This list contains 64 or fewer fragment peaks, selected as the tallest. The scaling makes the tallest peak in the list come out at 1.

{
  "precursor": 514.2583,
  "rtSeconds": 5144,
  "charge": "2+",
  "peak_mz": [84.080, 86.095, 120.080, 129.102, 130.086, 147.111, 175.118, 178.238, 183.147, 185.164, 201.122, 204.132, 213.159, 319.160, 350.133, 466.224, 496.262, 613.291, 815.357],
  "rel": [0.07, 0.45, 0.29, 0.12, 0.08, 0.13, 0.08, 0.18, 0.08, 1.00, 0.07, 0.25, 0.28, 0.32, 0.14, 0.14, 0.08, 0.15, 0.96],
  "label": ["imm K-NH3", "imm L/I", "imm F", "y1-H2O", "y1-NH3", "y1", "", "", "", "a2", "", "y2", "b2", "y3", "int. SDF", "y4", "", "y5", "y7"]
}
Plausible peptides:
* LVSDFFN[+0.9840]GK, probability 99%
Modified residues: deamidation on N7 | Formula: C48H70N10O15 | Bond coverage: 6 of 8 | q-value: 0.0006 | Order taken from the database: L1-V2, S3-D4

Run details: Recorded for this sample: organism: Saccharomyces cerevisiae. Proteolysis was carried out with trypsin. Acquired with HCD fragmentation.